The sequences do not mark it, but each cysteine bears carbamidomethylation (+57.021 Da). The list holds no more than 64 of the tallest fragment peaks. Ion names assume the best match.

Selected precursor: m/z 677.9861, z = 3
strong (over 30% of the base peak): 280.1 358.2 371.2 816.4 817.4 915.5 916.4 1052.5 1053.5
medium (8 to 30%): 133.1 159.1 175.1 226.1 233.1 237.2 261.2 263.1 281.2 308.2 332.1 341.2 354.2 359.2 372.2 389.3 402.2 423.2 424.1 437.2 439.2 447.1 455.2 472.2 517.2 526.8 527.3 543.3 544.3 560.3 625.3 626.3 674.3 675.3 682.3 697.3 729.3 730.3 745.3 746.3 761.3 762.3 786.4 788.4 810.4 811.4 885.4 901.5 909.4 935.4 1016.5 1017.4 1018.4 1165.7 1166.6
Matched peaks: 133.1: a1; 175.1: y1; 280.1: a2; 308.2: b2; 354.2: y3-NH3; 371.2: y3; 372.2: y3+i; 423.2: b3; 526.8: y10^2; 697.3: y13^2; 729.3: y7; 816.4: y8; 915.5: y9; 1052.5: y10; 1053.5: y10+i; 1165.7: y11
Top hit: CFDSEDIIHVSGSVDPVR (99%)
Formula: C86H134N24O31S; Error: -0.1 ppm; Share of listed intensity explained: 40%; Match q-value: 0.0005; Protein: Ribosome-binding ATPase YchF (ychF, Q116H3); Species: Trichodesmium erythraeum; Residues the ladder does not order: C1-F2, S4-E5, D6-I7, G12-D15, P16-V17

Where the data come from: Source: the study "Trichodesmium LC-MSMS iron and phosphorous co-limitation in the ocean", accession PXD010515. organism=Trichodesmium erythraeum IMS101. Conditions of this sample: strain: IMS101. The digesting enzyme was trypsin. The measurements were made on Orbitrap Fusion. The fragment scans are low resolution (about ±0.5 m/z).